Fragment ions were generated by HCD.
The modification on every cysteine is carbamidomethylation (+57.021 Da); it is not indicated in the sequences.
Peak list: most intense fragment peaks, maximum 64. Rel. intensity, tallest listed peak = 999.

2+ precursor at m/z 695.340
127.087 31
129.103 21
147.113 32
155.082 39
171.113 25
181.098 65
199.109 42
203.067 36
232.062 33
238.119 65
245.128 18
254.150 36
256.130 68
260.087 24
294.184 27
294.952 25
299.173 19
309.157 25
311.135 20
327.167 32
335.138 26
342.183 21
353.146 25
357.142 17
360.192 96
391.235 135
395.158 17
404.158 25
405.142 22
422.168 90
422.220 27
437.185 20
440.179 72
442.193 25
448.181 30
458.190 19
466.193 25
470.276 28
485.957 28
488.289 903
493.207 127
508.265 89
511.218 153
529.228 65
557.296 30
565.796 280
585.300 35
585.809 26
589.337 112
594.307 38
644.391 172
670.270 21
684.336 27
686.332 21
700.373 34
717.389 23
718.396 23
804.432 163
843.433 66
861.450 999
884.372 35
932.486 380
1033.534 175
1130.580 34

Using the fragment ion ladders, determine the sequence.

Converting the precursor at m/z 695.340 (2+) to neutral mass gives 1388.665 Da.

y fragments, read from the C-terminus, starting with one water and one proton (19.018):
y1 147.113: +128.095 = K
y2 294.184: +147.071 = F
y3 391.235: +97.051 = P
y4 488.289: +97.054 = P
y5 589.337: +101.048 = T
y6 717.389: +128.052 = Q
y7 804.432: +87.043 = S
y8 861.450: +57.018 = G
y9 932.486: +71.036 = A
y10 1033.534: +101.048 = T
y11 1130.580: +97.046 = P
Last y -> MH+ (whole peptide): 259.09 = possibly C(+57.02) + V, or M + Q

Series: b; read from: N-terminus; start: a proton (1.007):
b2 203.067: +202.060 = possibly A + M, or D + S
b3 260.087: +57.020 = G
b4 357.142: +97.055 = P
b5 458.190: +101.048 = T
b6 529.228: +71.038 = A

These singly charged ions give only part of the sequence: {202.060}GPTAGSQTPPFK.

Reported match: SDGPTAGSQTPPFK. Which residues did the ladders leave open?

SD accounts for the 202.060 gap (calc. 202.059).
Its calculated mass is 1388.657 Da, and the precursor gives 1388.665.

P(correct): 99%
Peak annotations: [(127.087, "int GP-CO"), (129.103, "y1-H2O+"), (147.113, "y1+"), (155.082, "int GP"), (171.113, "int PT-CO"), (181.098, "int PT-H2O"), (199.109, "int PT"), (203.067, "b2+"), (238.119, "int GPT-H2O"), (245.128, "int PF"), (256.130, "int GPT"), (260.087, "b3+"), (294.184, "y2+"), (309.157, "int QTP-H2O"), (327.167, "int QTP"), (342.183, "int PPF"), (357.142, "b4+"), (391.235, "y3+"), (422.220, "y8-H2O++"), (440.179, "b5-H2O+"), (458.190, "b5+"), (470.276, "y4-H2O+"), (488.289, "y4+"), (508.265, "y10-H2O++"), (511.218, "b6-H2O+"), (529.228, "b6+"), (565.796, "y11++"), (585.300, "y12-H2O++"), (589.337, "y5+"), (594.307, "y12++"), (686.332, "parent-H2O++"), (700.373, "y6-NH3+"), (717.389, "y6+"), (804.432, "y7+"), (843.433, "y8-H2O+"), (861.450, "y8+"), (884.372, "b10-H2O+"), (932.486, "y9+"), (1033.534, "y10+"), (1130.580, "y11+")]